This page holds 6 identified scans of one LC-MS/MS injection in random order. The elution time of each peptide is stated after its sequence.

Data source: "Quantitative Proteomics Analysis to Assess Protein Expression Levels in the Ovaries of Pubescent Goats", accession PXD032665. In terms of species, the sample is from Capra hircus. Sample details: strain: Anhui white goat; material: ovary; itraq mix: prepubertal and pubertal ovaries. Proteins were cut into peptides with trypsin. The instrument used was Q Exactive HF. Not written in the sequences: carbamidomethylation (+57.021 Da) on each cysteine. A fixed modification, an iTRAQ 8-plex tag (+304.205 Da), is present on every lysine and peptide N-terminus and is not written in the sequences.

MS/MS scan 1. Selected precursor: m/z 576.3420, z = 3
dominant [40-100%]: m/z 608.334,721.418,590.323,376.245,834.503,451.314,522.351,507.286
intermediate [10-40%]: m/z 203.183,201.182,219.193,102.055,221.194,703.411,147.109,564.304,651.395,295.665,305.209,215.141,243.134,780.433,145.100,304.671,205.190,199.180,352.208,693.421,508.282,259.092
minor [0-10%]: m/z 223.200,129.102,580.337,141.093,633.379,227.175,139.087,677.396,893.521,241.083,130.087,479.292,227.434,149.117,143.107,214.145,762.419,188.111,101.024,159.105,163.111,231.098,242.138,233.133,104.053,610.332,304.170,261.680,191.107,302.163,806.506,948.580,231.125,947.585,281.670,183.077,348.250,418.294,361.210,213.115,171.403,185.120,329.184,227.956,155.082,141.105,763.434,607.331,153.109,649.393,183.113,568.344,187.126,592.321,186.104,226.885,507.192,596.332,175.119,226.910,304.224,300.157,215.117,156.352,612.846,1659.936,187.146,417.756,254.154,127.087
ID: AMTILLEEAK [near certain, 99%]
Assigned peaks:
* 451.314 = y(1)+ +K
* 522.351 = y(2)+ +A
* 261.680 = y(2)++
* 651.395 = y(3)+ +E
* 780.433 = y(4)+ +E
* 893.521 = y(5)+ +L
* 376.245 = b(1)+ +A
* 507.286 = b(2)+ +M
* 608.334 = b(3)+ +T
* 721.418 = b(4)+ +I
* 834.503 = b(5)+ +L
* 947.585 = b(6)+ +L
* 633.379 = y(3)-H2O+
* 762.419 = y(4)-H2O+
* 590.323 = b(3)-H2O+
* 703.411 = b(4)-H2O+
* 348.250 = a(1)+
* 479.292 = a(2)+
* 580.337 = a(3)+
* 693.421 = a(4)+
* 806.506 = a(5)+
* 199.180 = int IL-CO
* 227.175 = int IL
* 231.098 = int EE-CO
* 241.083 = int EE-H2O
* 243.134 = int LE
* 259.092 = int EE
* 102.055 = immonium E
* 104.053 = immonium M
* 305.209 = tag ion
* 948.580 = b(6)+ isotope
Retention time: 53.3 min

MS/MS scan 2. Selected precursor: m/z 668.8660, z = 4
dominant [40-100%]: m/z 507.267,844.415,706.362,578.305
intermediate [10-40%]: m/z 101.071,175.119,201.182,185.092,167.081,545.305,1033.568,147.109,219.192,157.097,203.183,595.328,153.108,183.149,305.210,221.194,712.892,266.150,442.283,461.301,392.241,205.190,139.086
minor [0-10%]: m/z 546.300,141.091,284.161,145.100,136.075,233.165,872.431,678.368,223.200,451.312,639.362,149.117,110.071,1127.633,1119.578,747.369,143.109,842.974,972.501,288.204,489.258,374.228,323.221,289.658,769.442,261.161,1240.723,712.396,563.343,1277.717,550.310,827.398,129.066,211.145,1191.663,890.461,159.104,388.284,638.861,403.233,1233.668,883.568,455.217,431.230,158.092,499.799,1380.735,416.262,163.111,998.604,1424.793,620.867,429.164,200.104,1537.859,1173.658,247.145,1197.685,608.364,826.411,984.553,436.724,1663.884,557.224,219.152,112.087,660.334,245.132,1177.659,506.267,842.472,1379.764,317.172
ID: SDAQPSVFLFKPSDEQLR [near certain, 99%]
Assigned peaks:
* 175.119 = y(1)+ +R
* 288.204 = y(2)+ +L
* 416.262 = y(3)+ +Q
* 545.305 = y(4)+ +E
* 660.334 = y(5)+ +D
* 747.369 = y(6)+ +S
* 844.415 = y(7)+ +P
* 638.861 = y(8)++ +K
* 712.396 = y(9)++ +F
* 842.472 = y(11)++ +FL
* 392.241 = b(1)+ +S
* 507.267 = b(2)+ +D
* 578.305 = b(3)+ +A
* 706.362 = b(4)+ +Q
* 890.461 = b(6)+ +PS
* 158.092 = y(1)-NH3+
* 826.411 = y(7)-H2O+
* 827.398 = y(7)-NH3+
* 489.258 = b(2)-H2O+
* 872.431 = b(6)-H2O+
* 972.501 = b(7)-NH3+
* 1119.578 = b(8)-NH3+
* 550.310 = a(3)+
* 678.368 = a(4)+
* 266.150 = int PSV-H2O
* 284.161 = int PSV
* 429.164 = int PSDE
* 431.230 = int PSVF
* 557.224 = int PSDEQ
* 101.071 = immonium Q
* 112.087 = immonium R-NH3
* 305.210 = tag ion
Retention time: 47.5 min

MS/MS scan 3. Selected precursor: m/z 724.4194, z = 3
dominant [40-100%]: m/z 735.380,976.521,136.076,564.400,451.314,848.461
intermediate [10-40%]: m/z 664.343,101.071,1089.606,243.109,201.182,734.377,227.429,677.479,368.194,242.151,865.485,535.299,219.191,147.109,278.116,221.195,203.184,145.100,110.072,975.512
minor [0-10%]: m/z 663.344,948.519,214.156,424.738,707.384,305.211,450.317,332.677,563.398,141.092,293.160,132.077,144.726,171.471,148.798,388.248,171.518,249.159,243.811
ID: TEEALQLYNQIIK [near certain, 99%]
Assigned peaks:
* 451.314 = y(1)+ +K
* 564.400 = y(2)+ +I
* 677.479 = y(3)+ +I
* 535.299 = b(2)+ +TE
* 664.343 = b(3)+ +E
* 735.380 = b(4)+ +A
* 848.461 = b(5)+ +L
* 976.521 = b(6)+ +Q
* 1089.606 = b(7)+ +L
* 707.384 = a(4)+
* 214.156 = int LQ-CO
* 242.151 = int LQ
* 243.109 = int NQ
* 101.071 = immonium Q
* 136.076 = immonium Y
* 305.211 = tag ion
Retention time: 55.3 min

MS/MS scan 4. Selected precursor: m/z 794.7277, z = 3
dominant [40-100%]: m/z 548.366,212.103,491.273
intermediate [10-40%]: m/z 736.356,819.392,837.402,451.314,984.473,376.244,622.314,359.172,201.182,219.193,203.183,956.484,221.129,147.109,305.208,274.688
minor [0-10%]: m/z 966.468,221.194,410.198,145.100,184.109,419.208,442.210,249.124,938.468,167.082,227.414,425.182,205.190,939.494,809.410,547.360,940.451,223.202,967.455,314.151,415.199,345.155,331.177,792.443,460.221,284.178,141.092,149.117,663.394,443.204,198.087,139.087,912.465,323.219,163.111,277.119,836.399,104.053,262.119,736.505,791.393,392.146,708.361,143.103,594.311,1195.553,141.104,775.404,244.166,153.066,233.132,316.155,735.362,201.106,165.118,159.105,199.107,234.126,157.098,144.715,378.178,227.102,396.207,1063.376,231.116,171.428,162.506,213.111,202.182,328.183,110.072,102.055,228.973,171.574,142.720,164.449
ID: ADMNTFPNFTFEDPK [near certain, 99%]
Assigned peaks:
* 451.314 = y(1)+ +K
* 548.366 = y(2)+ +P
* 274.688 = y(2)++
* 663.394 = y(3)+ +D
* 792.443 = y(4)+ +E
* 939.494 = y(5)+ +F
* 594.311 = y(7)++ +FT
* 376.244 = b(1)+ +A
* 491.273 = b(2)+ +D
* 622.314 = b(3)+ +M
* 736.356 = b(4)+ +N
* 837.402 = b(5)+ +T
* 984.473 = b(6)+ +F
* 1195.553 = b(8)+ +PN
* 775.404 = y(4)-NH3+
* 819.392 = b(5)-H2O+
* 966.468 = b(6)-H2O+
* 708.361 = a(4)+
* 809.410 = a(5)+
* 212.103 = int PN
* 277.119 = int FE
* 102.055 = immonium E
* 104.053 = immonium M
* 305.208 = tag ion
Retention time: 51.0 min

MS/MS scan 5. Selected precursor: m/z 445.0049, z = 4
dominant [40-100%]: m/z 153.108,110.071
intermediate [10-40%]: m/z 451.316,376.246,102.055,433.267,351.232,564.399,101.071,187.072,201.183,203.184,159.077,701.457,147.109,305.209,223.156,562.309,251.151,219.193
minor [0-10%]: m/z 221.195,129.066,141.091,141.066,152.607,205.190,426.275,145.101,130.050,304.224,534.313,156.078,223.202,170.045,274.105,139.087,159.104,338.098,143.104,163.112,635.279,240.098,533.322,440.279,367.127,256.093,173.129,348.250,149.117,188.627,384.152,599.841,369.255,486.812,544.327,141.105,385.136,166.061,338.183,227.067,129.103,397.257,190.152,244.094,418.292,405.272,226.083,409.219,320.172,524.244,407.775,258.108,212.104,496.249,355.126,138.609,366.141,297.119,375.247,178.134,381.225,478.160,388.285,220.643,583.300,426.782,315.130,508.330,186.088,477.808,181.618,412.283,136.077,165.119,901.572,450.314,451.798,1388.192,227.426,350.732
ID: AGEQDASIHLK [near certain, 99%]
Assigned peaks:
* 451.316 = y(1)+ +K
* 564.399 = y(2)+ +L
* 701.457 = y(3)+ +H
* 351.232 = y(3)++
* 407.775 = y(4)++ +I
* 901.572 = y(5)+ +S
* 486.812 = y(6)++ +A
* 544.327 = y(7)++ +D
* 376.246 = b(1)+ +A
* 433.267 = b(2)+ +G
* 562.309 = b(3)+ +E
* 477.808 = y(6)-H2O++
* 599.841 = y(8)-NH3++
* 348.250 = a(1)+
* 405.272 = a(2)+
* 534.313 = a(3)+
* 297.119 = int GEQ-H2O
* 315.130 = int GEQ
* 320.172 = int SIH-H2O
* 338.183 = int SIH
* 409.219 = int ASIH
* 101.071 = immonium Q
* 102.055 = immonium E
* 110.071 = immonium H
* 305.209 = tag ion
Retention time: 29.6 min

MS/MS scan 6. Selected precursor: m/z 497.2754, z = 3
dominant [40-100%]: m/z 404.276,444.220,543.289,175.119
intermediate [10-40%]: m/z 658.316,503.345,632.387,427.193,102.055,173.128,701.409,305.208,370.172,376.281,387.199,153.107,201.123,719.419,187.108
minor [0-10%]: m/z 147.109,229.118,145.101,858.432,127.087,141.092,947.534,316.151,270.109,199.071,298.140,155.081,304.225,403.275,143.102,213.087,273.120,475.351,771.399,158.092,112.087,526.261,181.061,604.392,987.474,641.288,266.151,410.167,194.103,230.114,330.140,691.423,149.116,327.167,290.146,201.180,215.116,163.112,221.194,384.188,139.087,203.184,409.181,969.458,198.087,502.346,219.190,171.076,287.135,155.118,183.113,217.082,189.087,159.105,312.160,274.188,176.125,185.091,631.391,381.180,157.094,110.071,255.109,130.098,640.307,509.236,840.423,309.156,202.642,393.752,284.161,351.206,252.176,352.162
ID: VVESLDVGPDR [near certain, 99%]
Assigned peaks:
* 175.119 = y(1)+ +R
* 290.146 = y(2)+ +D
* 387.199 = y(3)+ +P
* 194.103 = y(3)++
* 444.220 = y(4)+ +G
* 543.289 = y(5)+ +V
* 658.316 = y(6)+ +D
* 771.399 = y(7)+ +L
* 858.432 = y(8)+ +S
* 987.474 = y(9)+ +E
* 503.345 = b(2)+ +VV
* 632.387 = b(3)+ +E
* 719.419 = b(4)+ +S
* 947.534 = b(6)+ +LD
* 158.092 = y(1)-NH3+
* 273.120 = y(2)-NH3+
* 370.172 = y(3)-NH3+
* 427.193 = y(4)-NH3+
* 526.261 = y(5)-NH3+
* 640.307 = y(6)-H2O+
* 641.288 = y(6)-NH3+
* 840.423 = y(8)-H2O+
* 969.458 = y(9)-H2O+
* 701.409 = b(4)-H2O+
* 475.351 = a(2)+
* 604.392 = a(3)+
* 127.087 = int GP-CO
* 155.081 = int GP
* 173.128 = int SL-CO
* 183.113 = int SL-H2O
* 185.091 = int PD-CO
* 189.087 = int ES-CO
* 199.071 = int ES-H2O
* 201.123 = int SL
* 213.087 = int PD
* 217.082 = int ES
* 229.118 = int VE
* 270.109 = int GPD
* 298.140 = int VES-H2O
* 316.151 = int VES
* 102.055 = immonium E
* 112.087 = immonium R-NH3
Retention time: 40.5 min